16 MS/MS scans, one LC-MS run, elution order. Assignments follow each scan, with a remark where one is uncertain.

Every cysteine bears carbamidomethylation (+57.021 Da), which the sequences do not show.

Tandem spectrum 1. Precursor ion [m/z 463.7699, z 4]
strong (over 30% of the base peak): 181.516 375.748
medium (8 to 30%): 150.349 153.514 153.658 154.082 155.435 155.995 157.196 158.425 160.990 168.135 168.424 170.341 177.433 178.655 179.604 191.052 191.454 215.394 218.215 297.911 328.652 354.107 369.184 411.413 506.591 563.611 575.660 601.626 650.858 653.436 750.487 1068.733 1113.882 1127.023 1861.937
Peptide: KKEGSTGGAGTKPPALKPK 60%; alternatively other 40%
Marked peaks: y6 = 653.436, y7 = 750.487, y7^2 = 375.748, b5^3 = 177.433

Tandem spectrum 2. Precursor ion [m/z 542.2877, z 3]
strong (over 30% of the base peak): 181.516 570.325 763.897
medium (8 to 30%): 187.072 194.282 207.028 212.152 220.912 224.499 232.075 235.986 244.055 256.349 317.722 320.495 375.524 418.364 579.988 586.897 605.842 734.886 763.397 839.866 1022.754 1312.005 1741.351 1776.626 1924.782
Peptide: VGEEAPAAEEAKPAKK 90%
Formula: C70H117N19O25 | Share of listed intensity explained: 29%
Marked peaks: y11^2 = 570.325, y12^2 = 605.842, y14^2 = 734.886, y15^2 = 763.397, y15^2 iso1 = 763.897

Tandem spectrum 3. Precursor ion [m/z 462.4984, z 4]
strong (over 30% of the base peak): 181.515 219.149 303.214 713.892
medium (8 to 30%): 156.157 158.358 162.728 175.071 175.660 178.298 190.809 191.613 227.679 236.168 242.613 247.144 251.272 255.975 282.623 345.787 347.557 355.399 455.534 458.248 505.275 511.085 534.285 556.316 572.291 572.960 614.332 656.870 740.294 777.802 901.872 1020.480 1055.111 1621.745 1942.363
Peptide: VFSSGGGGGGTKGPAVIDKR 85%; alternatively other 15%
Formula: C79H131N25O26 | Share of listed intensity explained: 32%
Marked peaks: y2 = 303.214, y14^2 = 656.870, y16^2 = 713.892, y17^3 = 505.275, y18^3 = 534.285, b2 = 247.144, a2 = 219.149, precursor-17^4 = 458.248

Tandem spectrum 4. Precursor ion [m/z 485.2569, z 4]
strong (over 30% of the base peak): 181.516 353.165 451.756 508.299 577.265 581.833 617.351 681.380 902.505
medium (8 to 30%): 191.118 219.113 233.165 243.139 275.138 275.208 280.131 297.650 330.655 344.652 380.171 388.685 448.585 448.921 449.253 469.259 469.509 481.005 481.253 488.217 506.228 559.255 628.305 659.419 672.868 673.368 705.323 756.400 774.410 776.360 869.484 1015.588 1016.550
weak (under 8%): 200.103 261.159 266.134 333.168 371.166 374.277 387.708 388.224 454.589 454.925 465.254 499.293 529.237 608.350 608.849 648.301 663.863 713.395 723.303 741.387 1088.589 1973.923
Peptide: GFGGDASLASTSRTSVLRR 35%; alternatively other 65%
Marked peaks: y10^2 = 581.833, y10^3 = 388.224, y11^2 = 617.351, b9 = 776.360, y11-18^2 = 608.350, precursor-17^4 = 481.005, precursor-17^4 iso1 = 481.253, y11-18^2 iso1 = 608.849

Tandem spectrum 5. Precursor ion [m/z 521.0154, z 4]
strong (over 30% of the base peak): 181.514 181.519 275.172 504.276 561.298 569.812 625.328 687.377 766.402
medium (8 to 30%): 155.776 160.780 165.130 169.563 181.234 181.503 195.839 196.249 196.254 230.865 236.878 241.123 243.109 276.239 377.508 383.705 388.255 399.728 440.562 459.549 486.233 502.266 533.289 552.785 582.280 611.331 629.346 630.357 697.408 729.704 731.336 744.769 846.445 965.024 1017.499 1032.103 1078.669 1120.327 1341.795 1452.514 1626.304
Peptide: no peptide assigned

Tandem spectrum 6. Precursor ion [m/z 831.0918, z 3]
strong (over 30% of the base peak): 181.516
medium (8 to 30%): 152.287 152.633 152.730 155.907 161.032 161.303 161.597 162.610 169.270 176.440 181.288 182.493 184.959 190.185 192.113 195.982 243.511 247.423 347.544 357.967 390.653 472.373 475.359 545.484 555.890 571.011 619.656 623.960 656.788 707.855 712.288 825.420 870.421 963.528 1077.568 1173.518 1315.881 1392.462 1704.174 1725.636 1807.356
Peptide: MEAERQELADKINGLQNQIYK 60%; alternatively other 40%
Marked peaks: y8 = 963.528, y9 = 1077.568, b10 = 1173.518, b12^2 = 707.855, precursor-17^3 = 825.420

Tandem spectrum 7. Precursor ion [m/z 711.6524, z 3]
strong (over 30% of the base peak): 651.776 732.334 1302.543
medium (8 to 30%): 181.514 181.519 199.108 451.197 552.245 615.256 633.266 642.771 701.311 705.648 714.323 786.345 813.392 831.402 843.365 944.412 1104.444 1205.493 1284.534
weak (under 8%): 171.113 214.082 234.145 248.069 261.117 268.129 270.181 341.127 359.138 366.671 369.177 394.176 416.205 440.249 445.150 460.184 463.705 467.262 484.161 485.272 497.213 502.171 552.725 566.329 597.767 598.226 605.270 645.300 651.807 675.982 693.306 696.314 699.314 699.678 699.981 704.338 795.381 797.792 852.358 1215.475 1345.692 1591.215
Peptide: ALLDLLDCEDGADAGGDGEAR 30%; alternatively other 70%
Marked peaks: y8 = 732.334, y8^2 = 366.671, y8-18 = 714.323, y17-17^2 = 852.358, precursor-18^3 = 705.648

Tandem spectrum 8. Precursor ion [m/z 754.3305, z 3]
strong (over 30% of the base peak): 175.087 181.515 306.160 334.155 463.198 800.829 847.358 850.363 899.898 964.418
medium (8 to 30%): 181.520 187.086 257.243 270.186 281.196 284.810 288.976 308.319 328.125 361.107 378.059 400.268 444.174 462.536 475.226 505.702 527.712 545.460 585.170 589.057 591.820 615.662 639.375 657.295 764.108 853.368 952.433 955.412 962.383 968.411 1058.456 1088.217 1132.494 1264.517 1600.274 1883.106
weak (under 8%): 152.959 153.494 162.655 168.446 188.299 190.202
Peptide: not identified

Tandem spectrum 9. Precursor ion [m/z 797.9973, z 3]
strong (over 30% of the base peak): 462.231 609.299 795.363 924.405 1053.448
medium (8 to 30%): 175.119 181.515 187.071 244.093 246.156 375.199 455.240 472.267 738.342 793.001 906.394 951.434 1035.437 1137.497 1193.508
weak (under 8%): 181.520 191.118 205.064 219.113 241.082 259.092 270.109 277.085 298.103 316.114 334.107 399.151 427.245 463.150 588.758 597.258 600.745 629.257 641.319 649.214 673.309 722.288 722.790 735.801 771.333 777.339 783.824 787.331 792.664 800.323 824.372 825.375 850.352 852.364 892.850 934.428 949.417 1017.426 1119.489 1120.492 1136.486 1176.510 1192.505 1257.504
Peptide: unidentified

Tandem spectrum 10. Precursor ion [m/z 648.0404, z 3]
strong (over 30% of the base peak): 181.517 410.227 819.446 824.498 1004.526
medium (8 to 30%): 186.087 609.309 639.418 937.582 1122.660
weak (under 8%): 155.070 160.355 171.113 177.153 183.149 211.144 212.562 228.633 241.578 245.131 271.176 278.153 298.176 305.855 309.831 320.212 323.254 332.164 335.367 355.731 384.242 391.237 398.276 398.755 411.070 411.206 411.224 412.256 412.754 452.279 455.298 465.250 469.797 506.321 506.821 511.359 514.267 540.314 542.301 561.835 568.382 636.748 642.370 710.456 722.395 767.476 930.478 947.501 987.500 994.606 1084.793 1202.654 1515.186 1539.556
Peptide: KVAVLGAAGGIGQPLSMLMK at M+1 90%
Formula: C86H153N23O23S2 | Share of listed intensity explained: 74%
Marked peaks: y2 = 278.153, y3 = 391.237, y5 = 609.309, y6 = 722.395, y7 = 819.446, y7^2 = 410.227, y8 = 947.501, y9 = 1004.526, b4 = 398.276, b5 = 511.359, b6 = 568.382, b7 = 639.418, b7^2 = 320.212, b8 = 710.456, b8^2 = 355.731, b9 = 767.476, b9^2 = 384.242, b10 = 824.498, b10^2 = 412.754, b11 = 937.582, b12 = 994.606, b13 = 1122.660, b13^2 = 561.835, y8-17 = 930.478, y8-18^2 = 465.250, y9-17 = 987.500, b2-17 = 211.144, internal VA = 171.113, internal GQ = 186.087, internal ML = 245.131, internal PLS = 298.176, internal LSM = 332.164, internal PLSML = 542.301

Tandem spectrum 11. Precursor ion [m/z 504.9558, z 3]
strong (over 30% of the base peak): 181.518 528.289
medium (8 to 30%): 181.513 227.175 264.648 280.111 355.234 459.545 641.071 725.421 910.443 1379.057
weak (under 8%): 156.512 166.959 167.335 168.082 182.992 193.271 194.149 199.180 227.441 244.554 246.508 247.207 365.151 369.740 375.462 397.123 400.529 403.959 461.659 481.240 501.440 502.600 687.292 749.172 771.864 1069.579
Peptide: ILLQAADLFPQQR 60%; alternatively other 40%
Marked peaks: y4 = 528.289, y4^2 = 264.648, b2 = 227.175, b7 = 725.421, a2 = 199.180, internal LLQ = 355.234

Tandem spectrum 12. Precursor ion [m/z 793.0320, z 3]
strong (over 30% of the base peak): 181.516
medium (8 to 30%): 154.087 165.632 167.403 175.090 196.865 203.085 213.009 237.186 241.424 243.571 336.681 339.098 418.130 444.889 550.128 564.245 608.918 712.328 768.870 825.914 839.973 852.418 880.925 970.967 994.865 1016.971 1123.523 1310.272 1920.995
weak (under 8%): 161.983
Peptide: no peptide assigned

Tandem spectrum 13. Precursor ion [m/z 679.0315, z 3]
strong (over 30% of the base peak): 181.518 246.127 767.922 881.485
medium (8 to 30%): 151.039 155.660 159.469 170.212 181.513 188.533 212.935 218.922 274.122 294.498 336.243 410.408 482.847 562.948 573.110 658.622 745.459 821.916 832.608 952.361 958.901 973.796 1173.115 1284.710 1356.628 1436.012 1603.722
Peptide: CLNLPNVSHQVLEVVWK 60%; alternatively other 40%
Marked peaks: y13^2 = 767.922, y15^2 = 881.485, b2 = 274.122, a2 = 246.127

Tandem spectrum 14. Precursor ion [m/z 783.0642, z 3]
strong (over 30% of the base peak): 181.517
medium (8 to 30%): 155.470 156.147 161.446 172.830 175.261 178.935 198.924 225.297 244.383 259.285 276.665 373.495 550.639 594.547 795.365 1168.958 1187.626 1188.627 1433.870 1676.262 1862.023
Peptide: no confident match

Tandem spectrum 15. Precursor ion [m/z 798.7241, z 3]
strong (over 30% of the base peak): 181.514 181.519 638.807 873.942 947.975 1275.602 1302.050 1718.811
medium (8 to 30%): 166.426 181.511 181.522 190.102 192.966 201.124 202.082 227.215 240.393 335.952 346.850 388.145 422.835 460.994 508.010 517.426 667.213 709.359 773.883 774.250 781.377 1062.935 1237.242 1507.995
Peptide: SNADLFSIGTLPSMEHLEFGTK 60%; alternatively other 40%
Marked peaks: y11 = 1275.602, y14^2 = 773.883, y16^2 = 873.942, b2 = 202.082, b4 = 388.145

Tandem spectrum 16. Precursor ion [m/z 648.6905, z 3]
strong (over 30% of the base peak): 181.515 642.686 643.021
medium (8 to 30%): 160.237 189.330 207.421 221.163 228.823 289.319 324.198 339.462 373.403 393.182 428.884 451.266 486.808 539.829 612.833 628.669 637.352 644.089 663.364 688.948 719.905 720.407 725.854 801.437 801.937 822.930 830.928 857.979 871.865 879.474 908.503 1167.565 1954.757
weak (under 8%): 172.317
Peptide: none found

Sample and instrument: Organism of origin: Chlamydomonas reinhardtii. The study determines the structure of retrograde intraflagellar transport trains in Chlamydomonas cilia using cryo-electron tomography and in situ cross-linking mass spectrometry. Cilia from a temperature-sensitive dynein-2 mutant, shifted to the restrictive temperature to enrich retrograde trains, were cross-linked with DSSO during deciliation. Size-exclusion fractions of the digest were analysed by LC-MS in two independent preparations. Sample conditions: strain: CC-4422 (dhc1b-3, mt+); genotype: dhc1b-3 temperature-sensitive dynein-2 heavy chain mutant; material: cilia; treatment: 34 °C for 10 hours, in situ DSSO cross-linking; medium: Tris-acetate-phosphate (TAP); extract: DSSO cross-linked peptides, size exclusion chromatography fraction; fraction: SEC C4. The sample was digested using trypsin. Acquisition was done on Orbitrap Eclipse.